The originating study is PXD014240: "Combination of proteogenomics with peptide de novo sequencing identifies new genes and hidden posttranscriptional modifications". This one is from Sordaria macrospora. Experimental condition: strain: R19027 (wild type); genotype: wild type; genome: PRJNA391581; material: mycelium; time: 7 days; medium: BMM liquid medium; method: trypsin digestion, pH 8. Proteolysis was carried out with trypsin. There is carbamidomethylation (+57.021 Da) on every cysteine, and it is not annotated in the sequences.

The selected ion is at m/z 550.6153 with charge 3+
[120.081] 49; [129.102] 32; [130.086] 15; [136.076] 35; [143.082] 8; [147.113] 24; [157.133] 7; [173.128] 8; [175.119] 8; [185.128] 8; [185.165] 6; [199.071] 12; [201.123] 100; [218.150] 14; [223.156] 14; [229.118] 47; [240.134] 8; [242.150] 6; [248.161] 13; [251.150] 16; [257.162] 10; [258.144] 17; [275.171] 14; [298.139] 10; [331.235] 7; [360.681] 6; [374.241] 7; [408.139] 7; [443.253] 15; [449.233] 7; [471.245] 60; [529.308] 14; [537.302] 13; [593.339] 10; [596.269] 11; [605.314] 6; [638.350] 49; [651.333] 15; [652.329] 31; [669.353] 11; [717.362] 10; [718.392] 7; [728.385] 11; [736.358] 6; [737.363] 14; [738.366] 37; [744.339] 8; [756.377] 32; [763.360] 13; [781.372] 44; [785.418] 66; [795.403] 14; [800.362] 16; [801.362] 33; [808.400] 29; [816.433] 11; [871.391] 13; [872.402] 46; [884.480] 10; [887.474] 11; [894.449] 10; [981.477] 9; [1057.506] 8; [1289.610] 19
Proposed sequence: RWGAPTSLEDYVQK
Estimated probability: 99%
Close rivals: -
Molecular formula: C74H112N20O23 | Monoisotopic mass: 1648.8209 Da | Bond coverage: 9 of 13 | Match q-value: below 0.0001 | From protein: Exo-1,4-beta-D-glucosaminidase (SMACR_05835, A0A8S8ZJT7) | Position in protein: 601-614 | Observed mass: 1648.824 Da | Stretches of unproven order: R1-A4, P5-T6
Fragment annotation: 147.113 y1, 275.171 y2, 374.241 y3, 537.302 y4, 652.329 y5, 781.372 y6, 894.449 y7, 981.477 y8, 471.245 b4, 756.377 b7, 129.102 y1-18, 130.086 y1-17, 257.162 y2-18, 258.144 y2-17, 763.360 y6-18, 651.333 b6-18, 738.366 b7-18, 443.253 a4, 728.385 a7, 408.139 int(EDY), 136.076 Y immonium
Probable second peptide in the scan: DLAGFM[Oxidation]TSNK [z=2] - 229.118 b2, 449.233 y4, 596.269 y5, 800.362 y7, 871.391 y8